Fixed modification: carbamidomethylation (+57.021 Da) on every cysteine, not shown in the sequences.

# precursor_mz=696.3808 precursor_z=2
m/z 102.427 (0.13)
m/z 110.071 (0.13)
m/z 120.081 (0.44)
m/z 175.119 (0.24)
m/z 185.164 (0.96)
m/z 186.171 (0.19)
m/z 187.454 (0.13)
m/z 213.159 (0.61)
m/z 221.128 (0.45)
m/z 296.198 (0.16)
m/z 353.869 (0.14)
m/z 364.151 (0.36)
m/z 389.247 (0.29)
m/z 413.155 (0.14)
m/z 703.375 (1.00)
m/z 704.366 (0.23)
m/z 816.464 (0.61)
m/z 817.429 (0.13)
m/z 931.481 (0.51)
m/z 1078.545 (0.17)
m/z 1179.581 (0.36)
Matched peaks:
F immonium 120.081
y1 175.119
a2 185.164
b2 213.159
b3-H2O 296.198
internal-TFD 364.151
y3 389.247
y7 703.375
y8 816.464
y9 931.481
y10 1078.545
y11 1179.581
Peptide matches: {"IVTFDLGAADTIR": "99%"}
Formula: C62H102N16O20
Calculated mass: 1390.7456 Da
Bonds covered: 7 of 12
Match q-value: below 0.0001
From protein: Iron-compound ABC transporter, iron-compound-binding protein (SP_1872, A0A0H2URK5)
Location: 60-72
Organism: Streptococcus pneumoniae
Order not fixed by the main ion series: I1-V2, G7-D10, T11-I12

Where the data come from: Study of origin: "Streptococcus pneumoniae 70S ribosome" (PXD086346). The specimen is from Streptococcus pneumoniae TIGR4. Experimental condition: strain: TIGR4; material: purified 70S ribosome; extract: in-gel trypsin digest, three gel slices. Digested with trypsin. Spectrometer: Q Exactive HF.